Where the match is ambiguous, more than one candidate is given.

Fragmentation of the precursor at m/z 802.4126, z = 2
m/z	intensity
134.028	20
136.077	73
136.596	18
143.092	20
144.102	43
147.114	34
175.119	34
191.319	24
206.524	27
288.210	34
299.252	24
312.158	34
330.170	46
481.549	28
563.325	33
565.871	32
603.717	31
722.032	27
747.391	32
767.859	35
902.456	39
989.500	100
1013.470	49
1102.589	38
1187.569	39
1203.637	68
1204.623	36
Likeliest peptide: ESLATLSELDLGAER
Chance of being right: 0.90
Monoisotopic mass: 1602.8101 Da | Error: +0.4 ppm | Intensity explained: 31% | Source protein: RAS protein activator like-3 (Rasal3, Q8C2K5) | Position in protein: 258-272
Peak annotations: 989.50 (y9); 1203.64 (y11); 330.17 (b3); 1102.59 (y10); 175.12 (y1); 312.16 (b3-H2O)

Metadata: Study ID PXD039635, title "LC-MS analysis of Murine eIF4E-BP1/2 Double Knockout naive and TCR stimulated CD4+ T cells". In terms of species, the sample is from Mus musculus. Sorted naive CD4+ T cells lysed in RIPA, run into a stacking gel band, reduced, alkylated, trypsin digested; nanoLC (C18, 3 h gradient) on Orbitrap Fusion, HCD. The protein sample was treated with trypsin for digestion. MS/MS acquired on Orbitrap Fusion.